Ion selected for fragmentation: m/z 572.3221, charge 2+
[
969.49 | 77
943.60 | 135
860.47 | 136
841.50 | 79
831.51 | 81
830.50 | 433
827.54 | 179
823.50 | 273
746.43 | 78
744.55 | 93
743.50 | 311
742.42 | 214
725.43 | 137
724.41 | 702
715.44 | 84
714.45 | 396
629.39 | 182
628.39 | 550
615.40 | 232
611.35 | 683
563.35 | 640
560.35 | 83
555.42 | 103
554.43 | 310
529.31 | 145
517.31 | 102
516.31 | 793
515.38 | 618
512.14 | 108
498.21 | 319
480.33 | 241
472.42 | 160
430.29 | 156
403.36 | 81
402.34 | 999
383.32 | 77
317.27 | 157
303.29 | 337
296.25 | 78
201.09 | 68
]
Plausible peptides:
  EALSDLIVQR, probability 99%
Modifications: none
Molecular formula: C49H86N14O17
Precursor mass error: +0.1 ppm
Share of listed intensity explained: 74%
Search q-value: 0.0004
Stretches of unproven order: E1-A2
Peak identities: 303.29 y2; 402.34 y3; 515.38 y4; 628.39 y5; 743.50 y6; 830.50 y7; 943.60 y8; 472.42 y8²⁺; 201.09 b2; 516.31 b5; 629.39 b6; 742.42 b7; 841.50 b8; 969.49 b9; 296.25 b3-H2O; 383.32 b4-H2O; 611.35 b6-H2O; 724.41 b7-H2O; 823.50 b8-H2O; 563.35 parent-H2O²⁺; 403.36 y3 isotope; 517.31 b5 isotope; 725.43 b7-H2O isotope; 744.55 y6 isotope; 831.51 y7 isotope

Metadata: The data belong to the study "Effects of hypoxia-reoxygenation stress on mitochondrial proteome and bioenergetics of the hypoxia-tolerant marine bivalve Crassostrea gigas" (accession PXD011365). This one is from Magallana gigas. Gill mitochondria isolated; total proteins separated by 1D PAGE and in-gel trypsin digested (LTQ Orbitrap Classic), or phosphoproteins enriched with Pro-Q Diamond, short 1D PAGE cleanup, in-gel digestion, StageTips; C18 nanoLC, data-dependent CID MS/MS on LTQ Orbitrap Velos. The sample: material: gill mitochondria; extract: phosphoprotein-enriched mitochondrial proteins. Enzymatic digestion was performed using trypsin. Fragment masses are of low resolution, good to about 0.5 m/z.